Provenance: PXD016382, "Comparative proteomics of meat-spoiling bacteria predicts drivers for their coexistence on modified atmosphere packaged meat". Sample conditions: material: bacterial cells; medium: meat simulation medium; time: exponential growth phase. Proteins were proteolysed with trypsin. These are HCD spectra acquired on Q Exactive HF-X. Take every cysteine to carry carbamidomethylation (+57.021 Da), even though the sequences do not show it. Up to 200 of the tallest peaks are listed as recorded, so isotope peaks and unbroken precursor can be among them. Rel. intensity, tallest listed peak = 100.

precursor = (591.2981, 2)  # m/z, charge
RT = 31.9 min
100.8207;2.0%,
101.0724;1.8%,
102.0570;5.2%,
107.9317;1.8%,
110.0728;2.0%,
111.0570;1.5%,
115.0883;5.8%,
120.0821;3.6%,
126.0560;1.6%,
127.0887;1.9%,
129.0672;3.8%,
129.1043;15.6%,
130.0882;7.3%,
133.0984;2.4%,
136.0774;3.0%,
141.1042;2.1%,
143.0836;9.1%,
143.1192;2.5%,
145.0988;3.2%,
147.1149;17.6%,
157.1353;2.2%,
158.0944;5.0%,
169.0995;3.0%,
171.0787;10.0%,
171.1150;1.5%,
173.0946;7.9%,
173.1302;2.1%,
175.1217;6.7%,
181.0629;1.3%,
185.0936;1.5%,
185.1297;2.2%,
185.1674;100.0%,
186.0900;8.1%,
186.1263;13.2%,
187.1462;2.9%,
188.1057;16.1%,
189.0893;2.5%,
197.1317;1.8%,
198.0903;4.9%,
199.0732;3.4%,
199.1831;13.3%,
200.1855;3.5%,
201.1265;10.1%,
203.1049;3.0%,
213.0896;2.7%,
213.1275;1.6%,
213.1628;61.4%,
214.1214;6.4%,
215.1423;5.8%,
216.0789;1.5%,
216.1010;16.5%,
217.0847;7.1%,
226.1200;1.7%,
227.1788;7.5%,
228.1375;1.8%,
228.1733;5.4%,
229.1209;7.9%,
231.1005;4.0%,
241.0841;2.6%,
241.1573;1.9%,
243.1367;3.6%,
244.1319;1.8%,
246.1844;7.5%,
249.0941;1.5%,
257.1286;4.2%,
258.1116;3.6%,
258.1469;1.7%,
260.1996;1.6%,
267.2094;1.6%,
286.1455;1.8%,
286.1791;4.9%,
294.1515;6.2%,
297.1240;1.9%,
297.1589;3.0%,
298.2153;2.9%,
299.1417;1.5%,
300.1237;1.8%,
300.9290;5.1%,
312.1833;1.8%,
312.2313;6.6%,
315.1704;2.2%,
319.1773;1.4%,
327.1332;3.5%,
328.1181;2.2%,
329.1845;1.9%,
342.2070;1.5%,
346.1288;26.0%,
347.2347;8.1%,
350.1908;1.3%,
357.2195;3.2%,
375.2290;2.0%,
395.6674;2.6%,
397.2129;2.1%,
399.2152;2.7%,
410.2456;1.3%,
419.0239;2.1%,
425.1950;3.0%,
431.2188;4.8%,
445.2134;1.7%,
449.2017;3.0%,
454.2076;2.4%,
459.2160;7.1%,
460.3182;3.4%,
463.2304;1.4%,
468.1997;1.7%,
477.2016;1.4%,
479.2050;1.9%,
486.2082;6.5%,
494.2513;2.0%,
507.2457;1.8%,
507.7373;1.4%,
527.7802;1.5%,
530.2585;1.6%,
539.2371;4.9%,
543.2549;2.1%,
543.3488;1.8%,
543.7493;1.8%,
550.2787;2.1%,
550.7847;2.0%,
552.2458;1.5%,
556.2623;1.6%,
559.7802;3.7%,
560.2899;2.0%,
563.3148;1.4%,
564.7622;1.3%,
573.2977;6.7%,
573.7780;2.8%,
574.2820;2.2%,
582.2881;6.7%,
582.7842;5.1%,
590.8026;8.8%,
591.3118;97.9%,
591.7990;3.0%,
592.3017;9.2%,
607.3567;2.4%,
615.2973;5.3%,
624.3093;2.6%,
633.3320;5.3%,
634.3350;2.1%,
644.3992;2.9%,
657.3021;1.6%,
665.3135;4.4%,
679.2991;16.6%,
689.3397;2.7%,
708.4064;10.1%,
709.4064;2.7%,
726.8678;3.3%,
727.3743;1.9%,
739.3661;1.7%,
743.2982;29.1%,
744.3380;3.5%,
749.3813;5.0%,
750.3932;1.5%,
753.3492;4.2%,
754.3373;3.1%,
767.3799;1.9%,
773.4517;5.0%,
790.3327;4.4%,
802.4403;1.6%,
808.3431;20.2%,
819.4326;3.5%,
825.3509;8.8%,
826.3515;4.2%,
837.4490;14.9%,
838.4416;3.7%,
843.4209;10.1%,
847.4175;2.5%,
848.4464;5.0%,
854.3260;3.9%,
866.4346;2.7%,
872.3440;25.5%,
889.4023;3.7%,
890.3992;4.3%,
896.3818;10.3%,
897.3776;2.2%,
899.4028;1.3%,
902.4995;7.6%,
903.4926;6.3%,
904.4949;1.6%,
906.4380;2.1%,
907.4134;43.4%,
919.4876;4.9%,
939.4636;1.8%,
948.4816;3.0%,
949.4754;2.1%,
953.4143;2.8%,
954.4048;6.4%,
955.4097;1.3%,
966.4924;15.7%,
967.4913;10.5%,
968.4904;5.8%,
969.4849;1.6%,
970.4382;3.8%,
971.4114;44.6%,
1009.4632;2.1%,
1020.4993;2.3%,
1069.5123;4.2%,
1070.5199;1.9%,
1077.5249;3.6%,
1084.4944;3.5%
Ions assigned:
y1 +K 147.1149
y2 +V 246.1844
y3 +T 347.2347
y4 +I 460.3182
y5 +M[Oxidation] 607.3567
y6 +T 708.4064
y7 +E 837.4490
y8 +E 966.4924
b2 +NT 216.1010
y1-H2O 129.1043
y1-NH3 130.0882
y2-H2O 228.1733
y7-CH4SO 773.4517
y7-H2O 819.4326
y8-CH4SO 902.4995
y8-H2O 948.4816
b2-H2O 198.0903
b2-NH3 199.0732
b3-H2O 327.1332
b3-NH3 328.1181
a2 188.1057
precursor-H2O 2+ 582.2881
immonium E 102.0570
precursor-H2O 2+ 13C 582.7842
y6 13C 709.4064
y8 13C 967.4913
y8 13C2 968.4904
Top hit: NTEETM[Oxidation]ITVK (almost certain)
PTMs: oxidation on M6
Formula: C48H84N12O20S
Theoretical neutral mass: 1180.5646 Da
Intensity explained: 17%
Backbone bonds with an ion: 8 of 9
Measured neutral mass: 1180.582 Da
Order not shown by the fragments: N1-T2
Further peaks fit a co-eluting peptide: TALACSVCGSR [z=2] - b2 173.0946, y1 175.1217, b3 286.1791, y3 319.1773, b4 357.2195, y6 665.3135, y7 825.3509, y8 896.3818, y9 1009.4632